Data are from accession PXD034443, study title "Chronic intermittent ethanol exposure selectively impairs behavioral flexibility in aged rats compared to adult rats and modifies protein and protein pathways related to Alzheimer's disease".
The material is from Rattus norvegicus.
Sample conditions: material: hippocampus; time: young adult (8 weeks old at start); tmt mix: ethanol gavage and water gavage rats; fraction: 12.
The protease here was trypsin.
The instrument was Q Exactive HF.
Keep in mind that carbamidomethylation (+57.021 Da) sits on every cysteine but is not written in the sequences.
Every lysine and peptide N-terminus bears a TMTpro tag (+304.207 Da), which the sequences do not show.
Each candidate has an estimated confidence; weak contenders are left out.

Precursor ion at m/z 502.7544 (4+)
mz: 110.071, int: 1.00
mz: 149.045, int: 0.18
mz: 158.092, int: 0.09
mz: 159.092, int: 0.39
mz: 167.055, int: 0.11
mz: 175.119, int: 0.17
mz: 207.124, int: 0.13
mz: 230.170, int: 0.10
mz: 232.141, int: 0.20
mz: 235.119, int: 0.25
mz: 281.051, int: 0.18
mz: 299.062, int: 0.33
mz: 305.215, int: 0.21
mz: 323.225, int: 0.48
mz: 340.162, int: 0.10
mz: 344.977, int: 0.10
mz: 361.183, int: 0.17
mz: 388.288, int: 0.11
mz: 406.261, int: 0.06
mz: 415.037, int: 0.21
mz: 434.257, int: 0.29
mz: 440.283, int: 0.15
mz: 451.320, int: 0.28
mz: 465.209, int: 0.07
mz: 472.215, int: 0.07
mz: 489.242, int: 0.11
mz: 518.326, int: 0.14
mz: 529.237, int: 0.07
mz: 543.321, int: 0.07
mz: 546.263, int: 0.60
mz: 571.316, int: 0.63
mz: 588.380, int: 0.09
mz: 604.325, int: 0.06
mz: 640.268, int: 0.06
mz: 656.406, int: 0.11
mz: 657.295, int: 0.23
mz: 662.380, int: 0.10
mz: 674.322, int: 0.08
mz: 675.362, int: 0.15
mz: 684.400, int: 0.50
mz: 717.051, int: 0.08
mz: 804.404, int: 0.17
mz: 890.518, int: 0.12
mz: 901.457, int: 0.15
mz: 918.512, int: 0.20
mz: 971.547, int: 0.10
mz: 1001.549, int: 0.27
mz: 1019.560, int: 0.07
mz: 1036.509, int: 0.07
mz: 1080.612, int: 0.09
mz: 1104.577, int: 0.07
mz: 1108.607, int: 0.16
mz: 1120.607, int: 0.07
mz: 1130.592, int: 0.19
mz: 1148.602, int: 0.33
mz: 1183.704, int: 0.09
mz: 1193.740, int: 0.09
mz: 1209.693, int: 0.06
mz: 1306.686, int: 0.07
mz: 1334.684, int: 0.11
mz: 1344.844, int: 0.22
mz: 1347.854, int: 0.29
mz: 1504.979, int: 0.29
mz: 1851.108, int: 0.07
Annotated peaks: 175.119 y1 | 232.141 y2 | 361.183 y3 | 489.242 y4 | 546.263 y5 | 674.322 y6 | 434.257 b1 | 571.316 b2 | 684.400 b3 | 918.512 b5 | 1019.560 b6 | 1148.602 b7 | 1334.684 b8 | 158.092 y1-NH3 | 472.215 y4-NH3 | 529.237 y5-NH3 | 657.295 y6-NH3 | 1001.549 b6-H2O | 1130.592 b7-H2O | 406.261 a1 | 543.321 a2 | 656.406 a3 | 890.518 a5 | 1120.607 a7 | 1306.686 a8 | 207.124 internal PH-CO | 235.119 internal PH | 465.209 internal PHTE | 110.071 immonium H | 159.092 immonium W | 305.215 intact tag
Peptide matches:
1. EHLPHTEWQGQEGR - very high
Elemental formula: C81[13C]7H131N25[15N]2O27 | Share of listed intensity explained: 58% | Source protein: SPARC-like protein 1 (Sparcl1, P24054) | Protein's organism: Rattus norvegicus | Observed mass: 2006.988 Da | Order taken from the database: P4-H5